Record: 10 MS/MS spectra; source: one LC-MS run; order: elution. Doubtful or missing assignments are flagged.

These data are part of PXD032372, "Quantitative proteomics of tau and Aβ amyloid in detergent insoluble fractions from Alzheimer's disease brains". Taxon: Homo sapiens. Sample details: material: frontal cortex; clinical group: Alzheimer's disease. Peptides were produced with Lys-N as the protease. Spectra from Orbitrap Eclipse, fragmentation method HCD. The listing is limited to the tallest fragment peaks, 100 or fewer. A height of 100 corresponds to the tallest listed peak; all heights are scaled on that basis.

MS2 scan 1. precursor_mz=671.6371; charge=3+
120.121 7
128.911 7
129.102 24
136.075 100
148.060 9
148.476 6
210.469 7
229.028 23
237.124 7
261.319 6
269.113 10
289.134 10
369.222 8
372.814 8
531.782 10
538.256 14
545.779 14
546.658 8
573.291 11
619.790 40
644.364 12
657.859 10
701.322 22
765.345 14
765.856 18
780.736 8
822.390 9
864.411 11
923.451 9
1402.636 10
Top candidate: KC[+57.0215]HAGHLN[+0.9840]GVYYQGGTYS, probability 0.80
Peak labels:
imm Y	136.075
y2	269.113
b2	289.134
b10^2	538.256
b11^2	619.790
b12^2	701.322
b13^2	765.345

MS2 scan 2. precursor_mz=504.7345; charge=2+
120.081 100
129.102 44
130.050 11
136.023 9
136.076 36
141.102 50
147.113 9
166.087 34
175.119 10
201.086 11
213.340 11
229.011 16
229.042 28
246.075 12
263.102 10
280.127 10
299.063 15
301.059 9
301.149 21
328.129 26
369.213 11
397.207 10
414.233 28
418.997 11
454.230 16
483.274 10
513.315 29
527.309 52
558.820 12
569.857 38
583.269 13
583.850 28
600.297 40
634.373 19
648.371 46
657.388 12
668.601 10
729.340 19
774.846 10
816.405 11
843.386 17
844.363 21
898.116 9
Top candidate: KD[+57.0215]LGEENF, probability 0.55 / [+57.0215]-KDLGEENF, probability 0.20
Peak labels (best match):
imm F	120.081
y1	166.087
y2-NH3	263.102
y2	280.127
b2	301.149
b3-NH3	397.207
b3	414.233
b4-NH3	454.230
b5-NH3	583.269
b5	600.297
b6	729.340
b7	843.386

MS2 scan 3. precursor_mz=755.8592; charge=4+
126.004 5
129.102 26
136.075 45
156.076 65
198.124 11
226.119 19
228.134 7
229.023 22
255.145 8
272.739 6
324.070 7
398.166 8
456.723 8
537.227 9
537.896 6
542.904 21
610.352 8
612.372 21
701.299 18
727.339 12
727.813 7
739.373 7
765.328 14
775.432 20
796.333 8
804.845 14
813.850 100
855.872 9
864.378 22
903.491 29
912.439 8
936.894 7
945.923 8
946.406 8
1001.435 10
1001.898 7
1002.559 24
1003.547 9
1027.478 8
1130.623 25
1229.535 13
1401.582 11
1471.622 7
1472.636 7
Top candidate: KILQEYQVQYTPQGDSDN[+0.9840]GKENQTVH, probability 0.98
Precursor mass error: -2.7 ppm | Bond coverage: 15 of 25 | Species: Homo sapiens
Peak labels:
imm Y	136.075
y1	156.076
internal-PQ-CO	198.124
internal-PQ	226.119
internal-QV	228.134
y2	255.145
internal-PQGD	398.166
y8^2	456.723
y15^3	542.904
b5	612.372
y13^2	701.299
y6	727.339
y14^2	765.328
b6	775.432
y15-H2O^2	804.845
y15^2	813.850
y16-NH3^2	855.872
y16^2	864.378
b7	903.491
y17-H2O^2	936.894
y18-NH3^2	1001.435
b8	1002.559
y9	1027.478
b9	1130.623
y11	1229.535
y13	1401.582

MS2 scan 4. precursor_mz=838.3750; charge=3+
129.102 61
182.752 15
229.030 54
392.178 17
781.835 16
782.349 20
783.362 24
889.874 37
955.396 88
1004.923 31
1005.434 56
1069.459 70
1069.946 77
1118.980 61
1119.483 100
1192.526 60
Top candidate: KFVEVMSEYNATQSDYRERC[+57.0215] as its M+1 isotope, probability 0.90
Bond coverage: 8 of 19 | Species: Homo sapiens
Peak labels:
y5^2	392.178
y12^2	781.835
y5	783.362
y14^2	889.874
y15^2	955.396
y16^2	1004.923
y17^2	1069.459
y18^2	1118.980
y18^2 M+1	1119.483
y19^2	1192.526

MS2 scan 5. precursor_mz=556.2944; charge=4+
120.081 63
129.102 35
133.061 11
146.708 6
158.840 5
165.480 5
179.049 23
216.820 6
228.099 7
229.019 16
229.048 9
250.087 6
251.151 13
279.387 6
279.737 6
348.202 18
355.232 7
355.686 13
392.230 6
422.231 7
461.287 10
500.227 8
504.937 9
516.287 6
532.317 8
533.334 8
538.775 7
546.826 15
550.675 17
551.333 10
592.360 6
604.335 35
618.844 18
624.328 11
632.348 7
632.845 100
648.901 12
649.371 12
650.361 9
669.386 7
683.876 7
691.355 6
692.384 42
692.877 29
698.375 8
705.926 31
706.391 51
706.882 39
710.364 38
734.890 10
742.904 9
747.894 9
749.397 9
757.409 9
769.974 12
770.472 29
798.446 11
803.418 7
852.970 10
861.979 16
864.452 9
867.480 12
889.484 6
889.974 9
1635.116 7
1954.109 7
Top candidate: KRANPNARALN[+0.9840]GFTPLHIAC[+57.0215], probability 0.85
Precursor mass error: -2.4 ppm | Bond coverage: 8 of 19 | Species: Homo sapiens
Peak labels:
imm F	120.081
y1	179.049
y2	250.087
internal-LH	251.151
internal-PLH	348.202
y6^2	355.686
b12^3	422.231
internal-PLHI	461.287
y4	500.227
b14^3	504.937
b10^2	546.826
b11^2	604.335
b12-NH3^2	624.328
b12^2	632.845
b13^2	706.391
y6	710.364
b14-H2O^2	747.894
b16-H2O^2	852.970
b16^2	861.979

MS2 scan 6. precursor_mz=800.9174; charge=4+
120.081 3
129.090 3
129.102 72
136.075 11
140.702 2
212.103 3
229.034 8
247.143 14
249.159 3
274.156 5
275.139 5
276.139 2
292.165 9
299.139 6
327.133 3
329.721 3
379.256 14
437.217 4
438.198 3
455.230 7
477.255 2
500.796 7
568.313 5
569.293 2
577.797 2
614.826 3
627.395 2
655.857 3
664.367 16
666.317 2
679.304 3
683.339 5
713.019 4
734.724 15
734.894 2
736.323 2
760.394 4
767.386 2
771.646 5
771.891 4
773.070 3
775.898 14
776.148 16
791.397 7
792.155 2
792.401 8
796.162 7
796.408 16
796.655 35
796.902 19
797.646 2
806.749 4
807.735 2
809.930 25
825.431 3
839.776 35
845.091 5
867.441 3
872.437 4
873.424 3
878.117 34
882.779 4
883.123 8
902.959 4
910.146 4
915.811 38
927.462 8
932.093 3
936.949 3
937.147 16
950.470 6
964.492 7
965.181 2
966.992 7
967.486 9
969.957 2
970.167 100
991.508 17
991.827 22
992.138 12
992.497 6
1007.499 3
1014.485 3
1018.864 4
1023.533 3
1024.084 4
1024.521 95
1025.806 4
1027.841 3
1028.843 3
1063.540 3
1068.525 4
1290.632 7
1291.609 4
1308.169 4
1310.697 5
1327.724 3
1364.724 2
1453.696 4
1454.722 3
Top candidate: KYYLDSLDRIGAADYQPTEQDILRTRV as its M+1 isotope, probability 0.99
Bond coverage: 15 of 26 | Species: Homo sapiens
Peak labels:
imm Y	136.075
b2-H2O	274.156
b2-NH3	275.139
b2	292.165
internal-YY-CO	299.139
internal-YY	327.133
y6^2	379.256
b3-H2O	437.217
b3-NH3	438.198
b3	455.230
y8^2	500.796
b4	568.313
b9^2	577.797
y5-NH3	627.395
y11-NH3^2	655.857
y11^2	664.367
b5-NH3	666.317
b5	683.339
y19^3	734.724
y20^3	773.070
b14^2	791.397
precursor-H2O^4	796.162
precursor-NH3^4	796.408
precursor-NH3^4 M+1	796.655
precursor-NH3^4 M+2	796.902
y13^2	809.930
y22^3	839.776
y14^2	867.441
y23^3	878.117
y15^2	902.959
y24^3	915.811
b16^2	936.949
y17^2	966.992
y17^2 M+1	967.486
y25^3	970.167
y18^2	1023.533
y26^3	1024.521
y23-NH3^2	1308.169
y11-NH3	1310.697
y11	1327.724
y25^2	1454.722

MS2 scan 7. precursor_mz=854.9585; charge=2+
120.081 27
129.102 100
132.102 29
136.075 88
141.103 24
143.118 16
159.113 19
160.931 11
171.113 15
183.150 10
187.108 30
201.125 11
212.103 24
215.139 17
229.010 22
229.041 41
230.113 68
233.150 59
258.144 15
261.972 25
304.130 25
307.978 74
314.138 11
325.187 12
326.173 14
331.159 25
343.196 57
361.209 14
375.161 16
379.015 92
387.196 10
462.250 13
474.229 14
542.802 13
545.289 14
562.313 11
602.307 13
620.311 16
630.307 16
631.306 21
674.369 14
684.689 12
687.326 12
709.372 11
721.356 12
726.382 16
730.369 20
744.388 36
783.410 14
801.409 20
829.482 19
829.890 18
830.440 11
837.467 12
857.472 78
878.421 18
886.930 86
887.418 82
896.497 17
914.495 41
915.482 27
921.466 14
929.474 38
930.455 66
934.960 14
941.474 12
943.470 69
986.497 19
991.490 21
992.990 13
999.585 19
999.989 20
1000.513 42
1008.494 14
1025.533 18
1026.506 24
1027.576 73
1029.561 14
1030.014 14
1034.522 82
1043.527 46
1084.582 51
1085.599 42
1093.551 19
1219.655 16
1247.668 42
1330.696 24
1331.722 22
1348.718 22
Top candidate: KVNN[+0.9840]SSLIGLGYTQTL, probability 0.55 / KVN[+0.9840]NSSLIGLGYTQTL, probability 0.40
Species: Homo sapiens
Peak labels (best match):
y1	132.102
imm Y	136.075
y2-H2O	215.139
y2	233.150
b3-NH3	325.187
internal-TQT	331.159
y3-H2O	343.196
y3	361.209
y4	462.250
b11^2	542.802
b6	631.306
b7-H2O	726.382
b14-NH3^2	730.369
b7	744.388
a8	829.482
b8	857.472
b9-H2O	896.497
b9	914.495
a10	999.585
b10	1027.576
b12	1247.668
b13-H2O	1330.696
b13	1348.718

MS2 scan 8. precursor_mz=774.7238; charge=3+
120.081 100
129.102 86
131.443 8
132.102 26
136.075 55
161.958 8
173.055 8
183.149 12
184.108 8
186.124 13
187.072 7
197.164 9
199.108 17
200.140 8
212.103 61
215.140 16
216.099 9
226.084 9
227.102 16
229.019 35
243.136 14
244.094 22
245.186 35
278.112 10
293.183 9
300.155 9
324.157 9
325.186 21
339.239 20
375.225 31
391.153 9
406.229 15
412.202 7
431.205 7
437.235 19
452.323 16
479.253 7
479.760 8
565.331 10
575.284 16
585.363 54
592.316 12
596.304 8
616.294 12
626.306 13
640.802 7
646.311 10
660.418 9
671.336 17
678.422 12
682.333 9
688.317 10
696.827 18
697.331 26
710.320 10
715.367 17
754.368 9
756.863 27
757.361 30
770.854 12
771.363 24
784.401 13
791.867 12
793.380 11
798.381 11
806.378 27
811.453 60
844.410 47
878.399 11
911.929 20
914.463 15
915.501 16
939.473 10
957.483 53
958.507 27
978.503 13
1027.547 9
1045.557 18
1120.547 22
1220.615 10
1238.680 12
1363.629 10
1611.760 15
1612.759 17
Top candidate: KQETEVELYNEFPEPIKLD as its M+1 isotope, probability 0.99
Bond coverage: 9 of 18 | Species: Homo sapiens
Peak labels:
b2-H2O^2	120.081
imm Y	136.075
y5^2	293.183
internal-PEP	324.157
internal-PIK	339.239
y3	375.225
y7^2	406.229
internal-PEPI	437.235
internal-PIKL	452.323
b8^2	479.253
y8^2	479.760
internal-PEPIK	565.331
y5	585.363
b5	616.294
internal-PEPIKL	678.422
b11^2	682.333
b6	715.367
y7	811.453
b7	844.410
b8-H2O	939.473
b8	957.483
y8	958.507
b9	1120.547
b11	1363.629

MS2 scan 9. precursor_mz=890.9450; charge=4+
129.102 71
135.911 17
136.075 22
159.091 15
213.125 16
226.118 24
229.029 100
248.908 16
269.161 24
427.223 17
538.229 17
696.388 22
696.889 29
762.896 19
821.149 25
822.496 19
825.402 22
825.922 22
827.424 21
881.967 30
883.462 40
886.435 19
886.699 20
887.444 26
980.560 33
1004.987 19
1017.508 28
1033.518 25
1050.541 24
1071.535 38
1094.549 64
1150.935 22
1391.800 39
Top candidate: KDYEFMWNPHLGYILTC[+57.0215]PSNLGTGLRAGVHI as its M+1 isotope, probability 0.50 / KDYEFMWNPHLGYILTC[+57.0215]PSN[+0.9840]LGTGLRAGVHI, probability 0.10
Peak labels (best match):
imm Y	136.075
imm W	159.091
y4^2	213.125
b2-H2O	226.118
y2	269.161
y14^2	696.388
y14^2 M+1	696.889
y8	822.496
y17^2	883.462
precursor-NH3^4	886.435
y10	980.560
b16^2	1004.987
y14	1391.800

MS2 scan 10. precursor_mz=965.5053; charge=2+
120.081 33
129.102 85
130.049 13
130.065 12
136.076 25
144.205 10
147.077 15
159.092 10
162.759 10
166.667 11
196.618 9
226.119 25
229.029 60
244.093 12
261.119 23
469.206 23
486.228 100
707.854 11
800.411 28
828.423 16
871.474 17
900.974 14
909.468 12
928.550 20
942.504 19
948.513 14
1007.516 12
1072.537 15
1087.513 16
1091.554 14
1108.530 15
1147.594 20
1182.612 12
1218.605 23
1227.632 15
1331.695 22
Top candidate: KTID[+57.0215]WVAFAEIIPQNQ, probability 0.25 / [+57.0215]-KTIDWVAFAEIIPQNQ, probability 0.10
Peak labels (best match):
imm F	120.081
y1-NH3	130.049
y1	147.077
imm W	159.092
y2-NH3	244.093
y2	261.119
y4-NH3	469.206
y4	486.228
b7	871.474
b9-NH3	1072.537
b10	1218.605
b11	1331.695